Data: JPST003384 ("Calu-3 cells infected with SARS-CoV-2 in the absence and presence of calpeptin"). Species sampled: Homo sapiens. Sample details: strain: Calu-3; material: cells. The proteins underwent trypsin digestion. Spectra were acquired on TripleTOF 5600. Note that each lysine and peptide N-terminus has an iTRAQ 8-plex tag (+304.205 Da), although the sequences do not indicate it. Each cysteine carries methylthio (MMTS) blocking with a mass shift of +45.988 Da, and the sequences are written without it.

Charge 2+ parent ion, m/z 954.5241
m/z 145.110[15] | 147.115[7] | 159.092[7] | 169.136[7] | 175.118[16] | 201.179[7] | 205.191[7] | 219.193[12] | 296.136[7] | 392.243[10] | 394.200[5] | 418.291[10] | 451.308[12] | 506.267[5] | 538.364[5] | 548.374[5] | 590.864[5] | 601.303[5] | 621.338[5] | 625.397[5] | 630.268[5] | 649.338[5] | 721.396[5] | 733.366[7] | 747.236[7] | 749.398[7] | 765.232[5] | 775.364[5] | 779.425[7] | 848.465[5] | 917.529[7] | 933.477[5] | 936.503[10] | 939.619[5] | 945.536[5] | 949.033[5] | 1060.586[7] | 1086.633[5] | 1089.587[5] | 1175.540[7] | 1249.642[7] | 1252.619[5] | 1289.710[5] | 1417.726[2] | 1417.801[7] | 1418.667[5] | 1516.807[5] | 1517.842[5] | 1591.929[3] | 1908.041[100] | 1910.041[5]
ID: SVEEVASEIQPFLR
Confidence in the match: probable, 90%
Modifications: only the fixed ones
Monoisotopic mass: 1907.0307 Da
Mass error: +1.5 ppm
Explained intensity: 36%
Backbone bonds with an ion: 5 of 13
Observed mass: 1907.034 Da
Residues whose order the peaks leave open: A6-L13
Assigned peaks:
- 175.118: y1
- 392.243: b1
- 749.398: b4
- 848.465: b5
- 1060.586: y9
- 1417.726: y12
- 1516.807: y13
- 1908.041: parent